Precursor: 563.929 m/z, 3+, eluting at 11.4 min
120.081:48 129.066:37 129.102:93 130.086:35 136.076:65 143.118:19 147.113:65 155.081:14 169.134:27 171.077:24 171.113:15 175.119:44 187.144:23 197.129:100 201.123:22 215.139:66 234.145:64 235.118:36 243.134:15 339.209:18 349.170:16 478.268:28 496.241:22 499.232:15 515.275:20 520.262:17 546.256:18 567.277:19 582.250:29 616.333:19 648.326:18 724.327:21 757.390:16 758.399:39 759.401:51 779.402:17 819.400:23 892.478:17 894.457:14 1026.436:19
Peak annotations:
y1 147.113
y2 234.145
y3 349.170
y4 496.241
y5 567.277
y9 1026.436
y10^2+ 582.250
y13^2+ 724.327
b2 243.134
y1-H2O 129.102
y1-NH3 130.086
a2 215.139
F immonium 120.081
ID: EINGIHEESNAFDSK
How sure: 0.99
Other contenders: none
Molecular formula: C71H108N20O28; Monoisotopic mass: 1688.7642 Da; Backbone bonds with an ion: 8 of 14; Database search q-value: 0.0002; Order taken from the database: E1-I2, N3-I5, E7-N10

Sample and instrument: Recorded for this sample: strain: H9c2. The protein sample was treated with trypsin for digestion. Fragmentation used: HCD.